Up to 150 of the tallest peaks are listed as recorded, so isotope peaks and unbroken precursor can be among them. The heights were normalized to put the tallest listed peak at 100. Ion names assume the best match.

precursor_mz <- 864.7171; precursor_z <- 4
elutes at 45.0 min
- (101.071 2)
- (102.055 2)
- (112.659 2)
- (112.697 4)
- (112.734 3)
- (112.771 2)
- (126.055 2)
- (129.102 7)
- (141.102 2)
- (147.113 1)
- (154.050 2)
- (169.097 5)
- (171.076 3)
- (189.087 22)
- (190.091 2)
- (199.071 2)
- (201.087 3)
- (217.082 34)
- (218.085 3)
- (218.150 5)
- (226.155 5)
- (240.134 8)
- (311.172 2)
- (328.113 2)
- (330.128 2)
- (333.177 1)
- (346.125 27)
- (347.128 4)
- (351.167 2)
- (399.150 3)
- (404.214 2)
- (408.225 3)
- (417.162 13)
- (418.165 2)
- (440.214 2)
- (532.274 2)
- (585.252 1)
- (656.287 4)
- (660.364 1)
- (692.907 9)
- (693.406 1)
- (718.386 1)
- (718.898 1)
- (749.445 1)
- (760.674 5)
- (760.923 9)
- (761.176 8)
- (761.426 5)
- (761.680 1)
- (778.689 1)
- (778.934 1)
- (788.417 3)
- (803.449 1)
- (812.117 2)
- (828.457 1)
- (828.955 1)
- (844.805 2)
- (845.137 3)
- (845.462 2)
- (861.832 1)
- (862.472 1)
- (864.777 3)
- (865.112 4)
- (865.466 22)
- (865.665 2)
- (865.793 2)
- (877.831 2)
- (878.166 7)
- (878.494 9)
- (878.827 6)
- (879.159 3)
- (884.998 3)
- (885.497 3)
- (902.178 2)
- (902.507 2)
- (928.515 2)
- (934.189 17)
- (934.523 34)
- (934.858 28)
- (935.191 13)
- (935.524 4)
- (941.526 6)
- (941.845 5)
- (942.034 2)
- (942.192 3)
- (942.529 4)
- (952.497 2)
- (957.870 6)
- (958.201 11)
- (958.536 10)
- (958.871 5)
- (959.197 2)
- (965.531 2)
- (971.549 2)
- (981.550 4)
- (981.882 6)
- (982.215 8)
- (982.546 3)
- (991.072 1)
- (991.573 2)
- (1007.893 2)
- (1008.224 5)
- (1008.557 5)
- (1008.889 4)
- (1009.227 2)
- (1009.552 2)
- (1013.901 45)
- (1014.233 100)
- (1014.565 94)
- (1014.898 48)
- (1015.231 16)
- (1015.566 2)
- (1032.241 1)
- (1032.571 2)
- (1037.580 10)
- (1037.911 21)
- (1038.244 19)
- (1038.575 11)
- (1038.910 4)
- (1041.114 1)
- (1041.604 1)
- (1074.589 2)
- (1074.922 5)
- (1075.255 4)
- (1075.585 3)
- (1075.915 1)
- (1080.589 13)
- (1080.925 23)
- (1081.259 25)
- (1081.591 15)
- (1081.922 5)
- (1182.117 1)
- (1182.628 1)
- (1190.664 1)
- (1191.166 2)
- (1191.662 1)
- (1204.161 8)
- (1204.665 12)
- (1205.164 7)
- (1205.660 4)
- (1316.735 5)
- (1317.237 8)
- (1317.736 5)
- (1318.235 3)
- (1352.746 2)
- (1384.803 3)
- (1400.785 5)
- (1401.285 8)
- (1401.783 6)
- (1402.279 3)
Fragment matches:
101.071: imm(Q)
102.055: imm(E)
129.102: y1-H2O
141.102: internal AP-CO
147.113: y1
169.097: internal AP
189.087: a2
190.091: a2 13C
199.071: b2-H2O
201.087: internal EA
217.082: b2
218.085: b2 13C
218.150: y2
226.155: internal PK
240.134: internal APA
311.172: internal APAA
328.113: b3-H2O
330.128: internal EEA
333.177: y3
346.125: b3
347.128: b3 13C
399.150: b4-H2O
404.214: y4
408.225: internal PAAPA
417.162: b4
418.165: b4 13C
532.274: y5
585.252: b6
656.287: b7
660.364: y6
828.457: y14^2+
828.955: y14^2+ 13C
878.166: y23^3+
878.494: y23^3+ 13C
878.827: y23^3+ 13C2
879.159: y23^3+ 13C3
884.998: y15^2+
885.497: y15^2+ 13C
934.189: y25^3+
934.523: y25^3+ 13C
934.858: y25^3+ 13C2
935.191: y25^3+ 13C3
957.870: y26^3+
958.201: y26^3+ 13C
958.536: y26^3+ 13C2
958.871: y26^3+ 13C3
981.550: y27^3+
981.882: y27^3+ 13C
982.215: y27^3+ 13C2
982.546: y27^3+ 13C3
991.072: y17^2+
991.573: y17^2+ 13C
1013.901: y28^3+
1014.233: y28^3+ 13C
1014.565: y28^3+ 13C2
1014.898: y28^3+ 13C3
1037.580: y29^3+
1037.911: y29^3+ 13C
1038.244: y29^3+ 13C2
1038.575: y29^3+ 13C3
1080.589: y30^3+
1080.925: y30^3+ 13C
1081.259: y30^3+ 13C2
1081.591: y30^3+ 13C3
1204.161: y21^2+
1204.665: y21^2+ 13C
1205.164: y21^2+ 13C2
1205.660: y21^2+ 13C3
1316.735: y23^2+
1317.237: y23^2+ 13C
1317.736: y23^2+ 13C2
1318.235: y23^2+ 13C3
1400.785: y25^2+
1401.285: y25^2+ 13C
1401.783: y25^2+ 13C2
1402.279: y25^2+ 13C3
Call: SEEAPAAPAPKPDDVVLLEQIRDILQKQADAK
Confidence: firm
Modified residues: none | Elemental formula: C151H251N41O51 | Theoretical neutral mass: 3454.8308 Da | Backbone bonds with an ion: 17 of 31 | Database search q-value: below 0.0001 | Order not shown by the fragments: S1-E2, P8-A9, P10-K11, P12-V15, V16-L17, E19-Q26

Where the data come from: The biological source of the sample is Akkermansia muciniphila ATCC BAA-835. Sample details: strain: MucT (ATCC BAA-835); material: cells; medium: basal medium; treatment: vehicle control; time: 12 h. Protein cleavage by trypsin. The peptide ions were fragmented by HCD; the mass spectrometer was Orbitrap Exploris 480.